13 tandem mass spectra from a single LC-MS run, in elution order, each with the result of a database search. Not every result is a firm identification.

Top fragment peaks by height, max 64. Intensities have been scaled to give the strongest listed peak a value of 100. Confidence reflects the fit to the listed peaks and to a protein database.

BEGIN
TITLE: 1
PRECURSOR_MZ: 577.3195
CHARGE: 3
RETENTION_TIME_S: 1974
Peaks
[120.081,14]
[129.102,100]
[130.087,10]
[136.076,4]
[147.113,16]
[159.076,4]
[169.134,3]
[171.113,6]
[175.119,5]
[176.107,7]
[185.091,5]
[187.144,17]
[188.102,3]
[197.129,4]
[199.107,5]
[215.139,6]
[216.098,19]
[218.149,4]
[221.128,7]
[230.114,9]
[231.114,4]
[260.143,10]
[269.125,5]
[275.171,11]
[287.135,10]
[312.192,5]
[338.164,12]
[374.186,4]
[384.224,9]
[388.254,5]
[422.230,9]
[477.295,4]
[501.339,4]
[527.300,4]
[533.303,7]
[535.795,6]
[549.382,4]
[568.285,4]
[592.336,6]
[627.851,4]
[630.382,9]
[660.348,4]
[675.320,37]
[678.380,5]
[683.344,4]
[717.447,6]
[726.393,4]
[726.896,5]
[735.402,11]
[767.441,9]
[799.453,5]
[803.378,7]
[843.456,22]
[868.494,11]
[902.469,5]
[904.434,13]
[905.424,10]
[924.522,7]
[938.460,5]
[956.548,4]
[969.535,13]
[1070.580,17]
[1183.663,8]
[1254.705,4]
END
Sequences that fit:
  MKNTALTTTHELLGAK picked at isotope +1: 99%
Elemental formula: C74H129N21O24S | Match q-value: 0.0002 | Order taken from the database: none
Ion assignments: y1-H2O (129.102); y1-NH3 (130.087); y1 (147.113); y2 (218.149); b2 (260.143); internal-NTA-H2O (269.125); y3 (275.171); internal-NTA (287.135); b3 (374.186); y7²⁺ (384.224); y4 (388.254); y5 (501.339); y15³⁺ (533.303); y10²⁺ (535.795); y11²⁺ (592.336); y12²⁺ (627.851); y6 (630.382); y13²⁺ (678.380); y14-H2O²⁺ (726.393); y14-H2O²⁺ iso1 (726.896); y14²⁺ (735.402); y7 (767.441); y15²⁺ (799.453); y8 (868.494); y9 (969.535); y10 (1070.580); y11 (1183.663); y12 (1254.705)

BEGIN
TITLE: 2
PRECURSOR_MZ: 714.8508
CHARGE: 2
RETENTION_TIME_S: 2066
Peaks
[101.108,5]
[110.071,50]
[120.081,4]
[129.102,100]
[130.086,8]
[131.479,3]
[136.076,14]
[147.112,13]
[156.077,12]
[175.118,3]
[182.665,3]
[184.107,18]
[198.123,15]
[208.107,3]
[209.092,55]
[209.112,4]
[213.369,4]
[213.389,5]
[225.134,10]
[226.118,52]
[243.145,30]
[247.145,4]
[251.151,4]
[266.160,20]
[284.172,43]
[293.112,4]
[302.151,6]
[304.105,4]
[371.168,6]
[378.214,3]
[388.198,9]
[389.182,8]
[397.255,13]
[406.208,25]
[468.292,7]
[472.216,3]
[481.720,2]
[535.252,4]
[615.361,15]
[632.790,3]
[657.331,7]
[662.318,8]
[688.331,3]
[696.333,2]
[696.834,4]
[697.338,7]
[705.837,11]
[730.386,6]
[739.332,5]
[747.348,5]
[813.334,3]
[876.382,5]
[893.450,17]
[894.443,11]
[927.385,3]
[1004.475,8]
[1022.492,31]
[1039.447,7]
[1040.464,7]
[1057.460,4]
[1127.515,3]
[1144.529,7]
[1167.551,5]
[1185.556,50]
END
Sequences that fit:
  NKYEYDFALHK picked at isotope +1: 99%
Elemental formula: C67H94N16O19 | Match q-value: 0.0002 | Order taken from the database: none
Ion assignments: immonium K (101.108); immonium H (110.071); immonium F (120.081); y1-H2O (129.102); y1-NH3 (130.086); immonium Y (136.076); y1 (147.112); b2-H2O (225.134); b2-NH3 (226.118); b2 (243.145); internal-LH (251.151); y2-H2O (266.160); y2 (284.172); internal-YE (293.112); a3 (378.214); b3-H2O (388.198); b3-NH3 (389.182); y3 (397.255); b3 (406.208); y4 (468.292); b4 (535.252); y5 (615.361); b10-NH3²⁺ (632.790); y10²⁺ (657.331); parent-NH3²⁺ (705.837); y6 (730.386); b6 (813.334); y7 (893.450); y8-H2O (1004.475); y8 (1022.492); b9 (1144.529); y9-H2O (1167.551); y9 (1185.556)

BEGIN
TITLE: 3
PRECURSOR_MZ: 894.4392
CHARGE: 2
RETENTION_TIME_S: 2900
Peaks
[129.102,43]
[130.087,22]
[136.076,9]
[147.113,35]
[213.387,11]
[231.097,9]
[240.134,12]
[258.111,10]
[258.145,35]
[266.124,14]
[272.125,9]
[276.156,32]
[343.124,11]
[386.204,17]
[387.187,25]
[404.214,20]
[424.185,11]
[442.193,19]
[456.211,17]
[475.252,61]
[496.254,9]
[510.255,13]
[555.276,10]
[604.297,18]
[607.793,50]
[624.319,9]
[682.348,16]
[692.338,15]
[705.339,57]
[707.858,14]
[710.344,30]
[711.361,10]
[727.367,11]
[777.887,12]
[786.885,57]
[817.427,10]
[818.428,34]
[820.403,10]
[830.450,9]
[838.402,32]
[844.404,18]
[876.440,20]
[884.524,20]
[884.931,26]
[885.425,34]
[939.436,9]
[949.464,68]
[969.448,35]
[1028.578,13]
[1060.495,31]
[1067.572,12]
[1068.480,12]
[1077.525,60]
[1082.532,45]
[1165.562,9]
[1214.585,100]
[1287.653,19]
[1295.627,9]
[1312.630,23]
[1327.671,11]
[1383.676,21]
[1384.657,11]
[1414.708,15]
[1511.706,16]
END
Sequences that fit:
  VDGTSIHQMITEAQEK picked at isotope +1: 99%
Elemental formula: C74H123N21O28S | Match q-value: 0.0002 | Order taken from the database: none
Ion assignments: y1-H2O (129.102); y1-NH3 (130.087); y1 (147.113); internal-TE (231.097); internal-QE (258.111); y2-H2O (258.145); internal-HQ (266.124); b3 (272.125); y2 (276.156); y3-H2O (386.204); y3-NH3 (387.187); y3 (404.214); b5-H2O (442.193); y4 (475.252); b6-H2O (555.276); y5 (604.297); y10²⁺ (607.793); b13²⁺ (692.338); y6 (705.339); y12²⁺ (707.858); b7 (710.344); y14-H2O²⁺ (777.887); y14²⁺ (786.885); y7 (818.428); b8-H2O (820.403); b8 (838.402); y15²⁺ (844.404); parent-H2O²⁺ (884.931); parent-NH3²⁺ (885.425); y8 (949.464); b9 (969.448); y9-NH3 (1060.495); y9 (1077.525); b10 (1082.532); b11-H2O (1165.562); y10 (1214.585); b12 (1312.630); y11 (1327.671); b13 (1383.676); y12 (1414.708); b14 (1511.706)

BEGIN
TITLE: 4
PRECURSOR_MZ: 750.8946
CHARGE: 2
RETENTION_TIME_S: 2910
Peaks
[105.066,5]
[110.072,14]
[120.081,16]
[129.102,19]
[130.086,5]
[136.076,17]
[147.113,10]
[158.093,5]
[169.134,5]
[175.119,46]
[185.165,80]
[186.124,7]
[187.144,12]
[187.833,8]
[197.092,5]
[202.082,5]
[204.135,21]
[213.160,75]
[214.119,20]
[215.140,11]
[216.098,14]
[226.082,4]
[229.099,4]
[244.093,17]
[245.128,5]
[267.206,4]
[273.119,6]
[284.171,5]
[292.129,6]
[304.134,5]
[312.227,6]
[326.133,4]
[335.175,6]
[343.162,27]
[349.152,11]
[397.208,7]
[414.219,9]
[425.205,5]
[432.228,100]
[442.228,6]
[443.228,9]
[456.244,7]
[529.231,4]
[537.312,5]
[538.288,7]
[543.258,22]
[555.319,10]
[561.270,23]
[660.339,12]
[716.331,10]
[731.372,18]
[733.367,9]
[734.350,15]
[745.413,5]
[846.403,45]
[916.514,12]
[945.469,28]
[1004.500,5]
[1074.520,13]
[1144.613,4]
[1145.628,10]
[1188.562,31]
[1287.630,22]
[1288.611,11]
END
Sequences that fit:
  LVVNEVDAVEPMGK picked at isotope +1: 99%
Elemental formula: C65H110N16O22S | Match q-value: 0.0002 | Order taken from the database: L1-V2
Ion assignments: y1-H2O (129.102); y1-NH3 (130.086); y1 (147.113); a2 (185.165); y2-H2O (186.124); y2 (204.135); b2 (213.160); internal-VN (214.119); internal-NE-CO (216.098); internal-NE-H2O (226.082); internal-PM (229.099); internal-NE (244.093); b3 (312.227); y3 (335.175); internal-VNE (343.162); internal-AVEP (397.208); y4-H2O (414.219); y4 (432.228); internal-VVNE (442.228); b5-NH3 (538.288); y5-H2O (543.258); b5 (555.319); y5 (561.270); y6 (660.339); y7 (731.372); y8 (846.403); y9 (945.469); y10 (1074.520); y11 (1188.562); y12 (1287.630)

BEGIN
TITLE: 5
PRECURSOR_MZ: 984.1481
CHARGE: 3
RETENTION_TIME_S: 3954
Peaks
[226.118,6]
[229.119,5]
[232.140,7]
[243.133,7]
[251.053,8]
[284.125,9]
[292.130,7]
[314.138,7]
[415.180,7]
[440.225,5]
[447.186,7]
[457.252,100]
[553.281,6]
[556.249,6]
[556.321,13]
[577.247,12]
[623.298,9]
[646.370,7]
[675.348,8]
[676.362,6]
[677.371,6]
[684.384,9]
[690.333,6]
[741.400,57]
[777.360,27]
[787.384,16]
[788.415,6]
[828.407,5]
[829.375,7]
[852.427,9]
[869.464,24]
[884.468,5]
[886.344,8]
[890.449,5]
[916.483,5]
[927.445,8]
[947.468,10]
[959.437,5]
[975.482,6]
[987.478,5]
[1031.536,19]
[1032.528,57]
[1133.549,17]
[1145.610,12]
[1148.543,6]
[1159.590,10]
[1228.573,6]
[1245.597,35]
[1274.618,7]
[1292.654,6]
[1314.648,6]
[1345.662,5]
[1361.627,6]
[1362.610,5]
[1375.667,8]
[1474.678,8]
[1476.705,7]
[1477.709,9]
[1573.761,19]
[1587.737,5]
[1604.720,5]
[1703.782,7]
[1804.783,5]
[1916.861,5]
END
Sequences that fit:
  IEDDKNITGFIVENDPSNGISLGDEEK picked at isotope +2: 85%
Elemental formula: C125H198N32O50 | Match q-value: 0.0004 | Order taken from the database: I1-E2, D3-I7, T8-F10, I11-E13, N14-D15, S17-N18, G23-K27
Ion assignments: b2 (243.133); internal-LGDE (415.180); y5 (577.247); y12²⁺ (623.298); y6 (690.333); y7 (777.360); b7 (828.407); y8 (890.449); y9 (947.468); b10 (1133.549); y11 (1148.543); y12-NH3 (1228.573); y12 (1245.597); y14 (1474.678); b15 (1703.782)

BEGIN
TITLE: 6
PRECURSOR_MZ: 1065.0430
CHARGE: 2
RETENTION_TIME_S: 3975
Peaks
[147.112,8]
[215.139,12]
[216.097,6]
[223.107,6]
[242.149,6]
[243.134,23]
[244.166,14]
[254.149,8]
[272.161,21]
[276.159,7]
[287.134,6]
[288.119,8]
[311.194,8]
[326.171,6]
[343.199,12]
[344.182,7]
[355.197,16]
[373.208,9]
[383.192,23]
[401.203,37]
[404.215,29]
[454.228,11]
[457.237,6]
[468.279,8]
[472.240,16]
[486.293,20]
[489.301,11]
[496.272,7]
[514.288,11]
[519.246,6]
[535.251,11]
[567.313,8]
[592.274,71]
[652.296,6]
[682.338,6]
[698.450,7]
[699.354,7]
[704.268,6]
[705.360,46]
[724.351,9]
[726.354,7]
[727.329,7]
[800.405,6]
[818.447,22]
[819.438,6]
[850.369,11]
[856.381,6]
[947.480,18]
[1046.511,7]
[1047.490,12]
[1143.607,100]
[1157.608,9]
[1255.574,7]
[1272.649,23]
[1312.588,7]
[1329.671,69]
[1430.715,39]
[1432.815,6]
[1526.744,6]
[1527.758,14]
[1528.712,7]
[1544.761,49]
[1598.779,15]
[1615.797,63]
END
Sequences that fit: unknown

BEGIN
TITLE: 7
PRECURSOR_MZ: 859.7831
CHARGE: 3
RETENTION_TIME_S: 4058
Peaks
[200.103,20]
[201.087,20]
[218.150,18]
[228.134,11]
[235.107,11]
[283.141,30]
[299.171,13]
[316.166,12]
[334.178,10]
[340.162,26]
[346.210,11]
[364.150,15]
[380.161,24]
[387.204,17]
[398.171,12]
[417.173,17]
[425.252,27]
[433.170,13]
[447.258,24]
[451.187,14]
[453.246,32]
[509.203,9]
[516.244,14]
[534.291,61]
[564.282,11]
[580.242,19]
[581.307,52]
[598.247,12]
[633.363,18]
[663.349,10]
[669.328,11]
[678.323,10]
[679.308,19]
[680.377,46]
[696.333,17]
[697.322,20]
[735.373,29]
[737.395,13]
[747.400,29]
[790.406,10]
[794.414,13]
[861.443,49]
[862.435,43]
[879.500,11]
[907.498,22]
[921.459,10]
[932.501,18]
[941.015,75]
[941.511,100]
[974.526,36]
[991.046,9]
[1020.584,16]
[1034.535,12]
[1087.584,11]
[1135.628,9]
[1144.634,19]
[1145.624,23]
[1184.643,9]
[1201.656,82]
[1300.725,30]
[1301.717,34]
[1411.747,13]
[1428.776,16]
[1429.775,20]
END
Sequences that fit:
  AQ[Deamidated]YSFVPGQGIQVGGLINNVSTQAK: 95%
Elemental formula: C114H181N31O37 | Order taken from the database: A1-Q2, P7-I11, G15-L16, A24-K25
Ion assignments: internal-QA (200.103); b2 (201.087); y2 (218.150); internal-QV (228.134); internal-SF (235.107); internal-PGQ (283.141); internal-QGI (299.171); internal-SFV-H2O (316.166); internal-SFV (334.178); internal-PGQG (340.162); y3 (346.210); b3 (364.150); internal-YSF-H2O (380.161); internal-YSF (398.171); b4-H2O (433.170); y4 (447.258); b4 (451.187); internal-PGQGI (453.246); y5 (534.291); b5-H2O (580.242); internal-PGQGIQ (581.307); b5 (598.247); y6 (633.363); a6 (669.328); b6-H2O (679.308); b6 (697.322); y7 (747.400); y8 (861.443); y19-NH3²⁺ (932.501); y19²⁺ (941.015); y19²⁺ iso1 (941.511); y9 (974.526); y11 (1144.634); y12-NH3 (1184.643); y12 (1201.656); y13 (1300.725); y14-NH3 (1411.747); y14 (1428.776); y14 iso1 (1429.775)

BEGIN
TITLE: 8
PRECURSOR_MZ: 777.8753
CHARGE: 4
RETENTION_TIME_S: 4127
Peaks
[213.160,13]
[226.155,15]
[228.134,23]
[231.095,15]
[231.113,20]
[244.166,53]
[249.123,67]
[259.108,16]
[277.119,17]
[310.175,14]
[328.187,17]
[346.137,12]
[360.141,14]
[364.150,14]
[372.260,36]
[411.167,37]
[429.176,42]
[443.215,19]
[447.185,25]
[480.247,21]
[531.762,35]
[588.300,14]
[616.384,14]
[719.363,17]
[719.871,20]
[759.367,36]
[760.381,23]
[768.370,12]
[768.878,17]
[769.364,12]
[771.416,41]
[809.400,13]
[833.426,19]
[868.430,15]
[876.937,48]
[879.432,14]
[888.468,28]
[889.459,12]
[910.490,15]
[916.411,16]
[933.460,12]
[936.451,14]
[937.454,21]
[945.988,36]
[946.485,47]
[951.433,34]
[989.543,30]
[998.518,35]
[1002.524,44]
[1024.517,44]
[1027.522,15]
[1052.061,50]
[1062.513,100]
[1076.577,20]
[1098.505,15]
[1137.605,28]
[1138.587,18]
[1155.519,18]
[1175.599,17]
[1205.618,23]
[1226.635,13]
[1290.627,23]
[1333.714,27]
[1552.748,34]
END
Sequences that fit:
  AIVWHDDNFGSTFDVIDIPEDM[Oxidation]KAEVK picked at isotope +1: 90%
Elemental formula: C139H207N33O46S | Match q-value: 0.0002 | Order taken from the database: A1-N8, T12-F13, D14-I16, P19-K27
Ion assignments: y9²⁺ (531.762); y10²⁺ (588.300); y14²⁺ (809.400); y16²⁺ (933.460); b8 (951.433); y9-CH4SO (998.518); y9 (1062.513); b9 (1098.505); b10 (1155.519); y10 (1175.599); y11 (1290.627)

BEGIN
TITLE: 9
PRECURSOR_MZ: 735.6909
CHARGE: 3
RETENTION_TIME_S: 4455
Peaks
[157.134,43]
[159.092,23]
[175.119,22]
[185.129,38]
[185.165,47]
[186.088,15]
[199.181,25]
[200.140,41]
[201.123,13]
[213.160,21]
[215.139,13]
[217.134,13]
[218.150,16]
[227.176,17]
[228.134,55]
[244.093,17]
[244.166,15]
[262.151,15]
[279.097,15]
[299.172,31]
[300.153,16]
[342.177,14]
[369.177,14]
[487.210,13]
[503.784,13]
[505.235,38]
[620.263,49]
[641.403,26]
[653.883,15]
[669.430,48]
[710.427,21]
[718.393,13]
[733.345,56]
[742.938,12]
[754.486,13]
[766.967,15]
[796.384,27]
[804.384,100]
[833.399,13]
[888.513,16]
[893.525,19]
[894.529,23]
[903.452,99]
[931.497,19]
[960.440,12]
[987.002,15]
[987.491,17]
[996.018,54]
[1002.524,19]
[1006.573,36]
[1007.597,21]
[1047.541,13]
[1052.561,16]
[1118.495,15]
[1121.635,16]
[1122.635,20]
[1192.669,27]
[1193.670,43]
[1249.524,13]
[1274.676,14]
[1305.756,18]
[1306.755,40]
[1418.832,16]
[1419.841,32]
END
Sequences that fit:
  NLNPDEIYDQVVAIDNESR picked at isotope +1: 99%
Elemental formula: C93H146N26O36 | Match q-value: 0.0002 | Order taken from the database: N1-L2, P4-I7, Y8-Q10, N16-E17
Ion assignments: y1 (175.119); a2 (200.140); b2 (228.134); y2 (262.151); internal-AID (300.153); b3 (342.177); y4 (505.235); y5 (620.263); y6 (733.345); b7 (796.384); y7 (804.384); y8 (903.452); y9 (1002.524)

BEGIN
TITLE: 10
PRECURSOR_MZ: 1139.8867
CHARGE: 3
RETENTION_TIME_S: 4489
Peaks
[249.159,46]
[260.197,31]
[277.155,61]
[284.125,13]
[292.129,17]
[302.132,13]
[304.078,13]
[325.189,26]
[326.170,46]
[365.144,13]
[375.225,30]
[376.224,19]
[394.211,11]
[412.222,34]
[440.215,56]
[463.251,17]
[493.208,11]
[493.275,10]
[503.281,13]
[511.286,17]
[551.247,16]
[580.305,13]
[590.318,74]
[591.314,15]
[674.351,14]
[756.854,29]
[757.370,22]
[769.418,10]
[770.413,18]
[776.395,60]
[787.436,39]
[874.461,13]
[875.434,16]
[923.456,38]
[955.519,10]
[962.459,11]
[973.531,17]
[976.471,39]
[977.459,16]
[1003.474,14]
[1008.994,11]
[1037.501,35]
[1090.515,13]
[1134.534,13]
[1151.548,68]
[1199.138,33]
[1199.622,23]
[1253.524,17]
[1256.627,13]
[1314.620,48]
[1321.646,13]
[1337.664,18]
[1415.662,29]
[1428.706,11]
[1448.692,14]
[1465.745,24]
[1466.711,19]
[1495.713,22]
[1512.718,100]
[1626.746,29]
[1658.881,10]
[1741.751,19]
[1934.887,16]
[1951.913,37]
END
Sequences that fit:
  LYVSPNISVSNYQPLDNPTYNNFWSQDIK picked at isotope +1: 95%
Elemental formula: C156H226N38O49 | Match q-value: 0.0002 | Order taken from the database: L1-Y2, P5-N6, S10-Y12, P14-L15, I28-K29
Ion assignments: a2 (249.159); y2 (260.197); b2 (277.155); internal-YQ (292.129); internal-PNI (325.189); internal-PLD (326.170); internal-SNY (365.144); y3 (375.225); b3 (376.224); internal-SPNI (412.222); internal-PLDN (440.215); b4 (463.251); internal-SNYQ (493.208); y4 (503.281); internal-PNISV (511.286); y5 (590.318); b6 (674.351); y12²⁺ (756.854); b7-H2O (769.418); b7-NH3 (770.413); y6 (776.395); b7 (787.436); b8 (874.461); y7 (923.456); b9-H2O (955.519); b9 (973.531); y16²⁺ (976.471); y8 (1037.501); y9-NH3 (1134.534); y9 (1151.548); y10 (1314.620); b12 (1337.664); y11 (1415.662); b13-NH3 (1448.692); b13 (1465.745); y12-NH3 (1495.713); y12 (1512.718); y13 (1626.746); y14 (1741.751); y16-NH3 (1934.887); y16 (1951.913)

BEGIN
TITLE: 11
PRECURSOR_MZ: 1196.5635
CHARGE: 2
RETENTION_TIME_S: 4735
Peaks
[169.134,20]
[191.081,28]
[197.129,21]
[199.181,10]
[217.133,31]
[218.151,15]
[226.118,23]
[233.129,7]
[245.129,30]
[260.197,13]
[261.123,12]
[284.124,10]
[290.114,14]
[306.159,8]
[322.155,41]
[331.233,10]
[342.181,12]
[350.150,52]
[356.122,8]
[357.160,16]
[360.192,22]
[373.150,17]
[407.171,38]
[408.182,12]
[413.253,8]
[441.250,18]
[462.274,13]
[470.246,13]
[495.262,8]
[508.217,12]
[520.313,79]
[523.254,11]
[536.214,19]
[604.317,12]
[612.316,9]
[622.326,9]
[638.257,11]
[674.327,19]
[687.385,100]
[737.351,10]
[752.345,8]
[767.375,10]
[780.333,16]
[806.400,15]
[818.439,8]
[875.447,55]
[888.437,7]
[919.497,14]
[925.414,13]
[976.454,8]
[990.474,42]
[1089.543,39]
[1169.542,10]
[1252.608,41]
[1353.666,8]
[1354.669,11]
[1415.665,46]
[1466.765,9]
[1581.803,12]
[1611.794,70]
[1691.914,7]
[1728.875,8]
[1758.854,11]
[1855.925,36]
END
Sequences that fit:
  YWGEPFPVYYVDGMPQMIAK picked at isotope +1: 99%
Elemental formula: C115H159N23O29S2 | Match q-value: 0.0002 | Order taken from the database: Y1-W2, P7-V8, G13-M14, P15-Q16, A19-K20
Ion assignments: internal-PV-CO (169.134); internal-PV (197.129); internal-PF-CO (217.133); y2 (218.151); internal-PQ (226.118); internal-PF (245.129); internal-GEP (284.124); a2 (322.155); y3 (331.233); internal-PFP (342.181); b2 (350.150); internal-MPQ (357.160); internal-PVY (360.192); internal-WGE (373.150); b3 (407.171); internal-PFPV (441.250); y4 (462.274); internal-PQMI (470.246); a4 (508.217); internal-PVYY (523.254); b4 (536.214); internal-PFPVY (604.317); internal-PVYYV (622.326); y6 (687.385); internal-PVYYVD (737.351); internal-PFPVYY (767.375); b6 (780.333); y14²⁺ (806.400); y8 (875.447); b8 (976.454); y9 (990.474); y10 (1089.543); y11 (1252.608); y12 (1415.665); y14 (1611.794); y15 (1758.854); y16 (1855.925)

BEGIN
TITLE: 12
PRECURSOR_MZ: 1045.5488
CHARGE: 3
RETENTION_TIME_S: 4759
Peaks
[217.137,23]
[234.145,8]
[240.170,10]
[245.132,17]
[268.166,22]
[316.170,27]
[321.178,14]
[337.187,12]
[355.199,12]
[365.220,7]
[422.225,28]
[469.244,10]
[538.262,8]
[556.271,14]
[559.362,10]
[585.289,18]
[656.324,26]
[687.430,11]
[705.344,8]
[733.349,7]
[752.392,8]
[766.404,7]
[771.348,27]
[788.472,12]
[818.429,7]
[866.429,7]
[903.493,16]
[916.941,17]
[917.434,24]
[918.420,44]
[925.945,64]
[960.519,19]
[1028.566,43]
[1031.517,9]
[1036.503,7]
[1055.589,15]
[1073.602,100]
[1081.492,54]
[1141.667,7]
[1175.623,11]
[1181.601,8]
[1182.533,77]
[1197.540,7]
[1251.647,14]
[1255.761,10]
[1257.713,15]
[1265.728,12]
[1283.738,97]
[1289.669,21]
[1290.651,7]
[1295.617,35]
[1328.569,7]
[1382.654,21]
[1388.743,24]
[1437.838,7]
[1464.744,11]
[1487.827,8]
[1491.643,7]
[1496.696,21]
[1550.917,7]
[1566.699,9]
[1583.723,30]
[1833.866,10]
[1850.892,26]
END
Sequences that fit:
  KLVAFGATN[Deamidated]GIPLPGLSNSLTYFDAYTSSK picked at isotope +1: 90%
Elemental formula: C144H221N33O45 | Order taken from the database: K1-F5, G6-A7, P12-L13, P14-L16, S29-K30
Ion assignments: y2 (234.145); internal-GIP (268.166); y3 (321.178); internal-PGLS (355.199); internal-PLPG (365.220); y4 (422.225); internal-PGLSN (469.244); internal-PGLSNS (556.271); b5 (559.362); y5 (585.289); y6 (656.324); b7 (687.430); y7 (771.348); b8 (788.472); b9 (903.493); y17-H2O²⁺ (916.941); y17-NH3²⁺ (917.434); y8 (918.420); y17²⁺ (925.945); b10 (960.519); b11-H2O (1055.589); b11 (1073.602); y9 (1081.492); y10 (1182.533); b13-H2O (1265.728); b13 (1283.738); y11 (1295.617); y12 (1382.654); y13 (1496.696); b16 (1550.917); y14-NH3 (1566.699); y14 (1583.723); y17-NH3 (1833.866); y17 (1850.892)

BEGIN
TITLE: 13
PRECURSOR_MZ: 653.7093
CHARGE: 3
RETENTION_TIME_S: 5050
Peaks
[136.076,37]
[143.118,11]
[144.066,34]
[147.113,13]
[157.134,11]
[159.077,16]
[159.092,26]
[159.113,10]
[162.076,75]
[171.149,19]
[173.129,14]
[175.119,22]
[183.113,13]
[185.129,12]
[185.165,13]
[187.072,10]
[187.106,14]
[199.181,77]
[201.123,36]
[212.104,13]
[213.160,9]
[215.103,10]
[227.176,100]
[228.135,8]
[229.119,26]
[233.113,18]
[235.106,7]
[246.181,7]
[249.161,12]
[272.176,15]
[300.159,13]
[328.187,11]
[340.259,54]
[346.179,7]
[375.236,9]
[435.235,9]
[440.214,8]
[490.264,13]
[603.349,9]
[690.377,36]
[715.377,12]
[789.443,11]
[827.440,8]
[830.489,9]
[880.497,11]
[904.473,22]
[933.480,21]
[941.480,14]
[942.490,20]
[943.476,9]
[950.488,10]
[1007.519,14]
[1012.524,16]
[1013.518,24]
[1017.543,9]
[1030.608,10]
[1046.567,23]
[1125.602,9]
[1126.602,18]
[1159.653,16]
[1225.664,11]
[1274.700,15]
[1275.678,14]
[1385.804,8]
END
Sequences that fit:
  ILLTDIAEALDVSIDTVR picked at isotope +2: 90%
Elemental formula: C86H149N21O30 | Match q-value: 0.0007 | Order taken from the database: T4-A9, T16-V17
Ion assignments: y1 (175.119); a2 (199.181); b2 (227.176); internal-LDV (328.187); b3 (340.259); y3 (375.236); y4 (490.264); y5 (603.349); y6 (690.377); y7 (789.443); y8 (904.473); y9 (1017.543)

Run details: Taxon: Maribacter sp. MAR_2009_72. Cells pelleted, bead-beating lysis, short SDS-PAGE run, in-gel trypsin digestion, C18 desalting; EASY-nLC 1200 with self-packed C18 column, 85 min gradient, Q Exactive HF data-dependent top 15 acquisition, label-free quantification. Recorded for this sample: strain: MAR_2009_72 (DSM 29384); material: cells; medium: HaHa_100V with 0.3 g/L casamino acids; treatment: galactose; dose: 2 g/L; time: harvest at OD600 0.25. Cleavage enzyme: trypsin. Instrument and fragmentation method: Q Exactive HF, HCD.